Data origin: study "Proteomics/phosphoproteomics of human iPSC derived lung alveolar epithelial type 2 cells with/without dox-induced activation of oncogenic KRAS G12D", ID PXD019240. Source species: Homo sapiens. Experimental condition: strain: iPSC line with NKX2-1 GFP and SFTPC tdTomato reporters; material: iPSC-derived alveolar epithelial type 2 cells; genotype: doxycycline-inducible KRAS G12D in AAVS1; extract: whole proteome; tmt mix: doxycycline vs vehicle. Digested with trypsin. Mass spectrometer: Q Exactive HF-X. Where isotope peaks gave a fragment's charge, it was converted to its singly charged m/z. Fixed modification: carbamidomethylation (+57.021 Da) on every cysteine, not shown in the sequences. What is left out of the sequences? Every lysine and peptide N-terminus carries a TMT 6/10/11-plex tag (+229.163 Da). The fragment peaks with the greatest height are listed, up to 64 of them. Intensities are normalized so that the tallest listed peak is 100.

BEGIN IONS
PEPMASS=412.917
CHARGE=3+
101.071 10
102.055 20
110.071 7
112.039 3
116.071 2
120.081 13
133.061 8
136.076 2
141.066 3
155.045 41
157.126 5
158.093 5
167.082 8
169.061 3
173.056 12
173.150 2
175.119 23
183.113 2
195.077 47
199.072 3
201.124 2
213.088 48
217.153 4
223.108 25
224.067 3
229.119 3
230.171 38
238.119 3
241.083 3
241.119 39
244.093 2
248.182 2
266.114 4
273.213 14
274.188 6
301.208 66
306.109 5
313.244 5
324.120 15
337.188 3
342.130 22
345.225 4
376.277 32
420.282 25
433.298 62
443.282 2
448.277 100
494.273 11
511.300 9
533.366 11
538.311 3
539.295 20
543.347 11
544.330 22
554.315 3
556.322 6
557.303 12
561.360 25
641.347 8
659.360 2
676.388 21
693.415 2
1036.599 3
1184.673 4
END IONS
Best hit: AFIDQGK (99%)
Modified residues: only the fixed ones | Formula: C51[13C]8H95N11[15N]2O15 | Calculated mass: 1235.7280 Da | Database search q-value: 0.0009 | From protein: GTP:AMP phosphotransferase AK3, mitochondrial (AK3, Q9UIJ7) | Location: 58-64 | Protein's organism: Homo sapiens | Neutral mass: 1235.729 Da
Peak assignments: {"448.277": "b2", "301.208": "b1", "433.298": "y2", "230.171": "tag ion", "376.277": "y1", "420.282": "a2", "561.360": "b3", "544.330": "y3-NH3", "676.388": "b4", "273.213": "a1", "120.081": "immonium F", "533.366": "a3", "543.347": "b3-H2O", "101.071": "immonium Q", "217.153": "y2²⁺", "229.119": "internal-ID", "244.093": "internal-DQ", "201.124": "internal-ID-CO", "659.360": "y4-NH3"}